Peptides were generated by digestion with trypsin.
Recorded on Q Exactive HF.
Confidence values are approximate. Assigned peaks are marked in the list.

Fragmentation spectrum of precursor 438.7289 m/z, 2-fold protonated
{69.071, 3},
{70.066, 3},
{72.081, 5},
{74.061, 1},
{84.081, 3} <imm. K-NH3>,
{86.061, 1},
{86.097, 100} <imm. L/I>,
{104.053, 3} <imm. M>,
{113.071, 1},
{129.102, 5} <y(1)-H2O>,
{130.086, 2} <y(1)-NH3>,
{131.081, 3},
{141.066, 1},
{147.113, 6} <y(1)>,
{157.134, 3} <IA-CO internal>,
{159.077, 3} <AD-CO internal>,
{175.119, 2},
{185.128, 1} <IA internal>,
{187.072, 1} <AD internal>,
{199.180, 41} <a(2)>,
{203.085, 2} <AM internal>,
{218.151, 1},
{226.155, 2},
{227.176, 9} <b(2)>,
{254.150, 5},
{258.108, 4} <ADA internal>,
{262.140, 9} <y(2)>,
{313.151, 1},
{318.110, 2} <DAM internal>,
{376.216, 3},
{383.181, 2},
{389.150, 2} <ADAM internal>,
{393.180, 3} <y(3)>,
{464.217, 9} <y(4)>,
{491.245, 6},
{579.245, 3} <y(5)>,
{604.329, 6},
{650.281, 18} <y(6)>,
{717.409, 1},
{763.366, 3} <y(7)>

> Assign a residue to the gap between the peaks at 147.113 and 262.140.
Gap of 115.027 observed, consistent with residue mass 115.027 for aspartate (D).

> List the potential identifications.
IIADAMDK
Reliability: 99%

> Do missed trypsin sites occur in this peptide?
There are none.

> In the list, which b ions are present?
b2.

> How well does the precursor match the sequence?
m/z calculated: 438.7284. Resulting error: +1.1 ppm.

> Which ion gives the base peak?
m/z 86.097 is identified as imm. L/I, representing the immonium ion of leucine or isoleucine.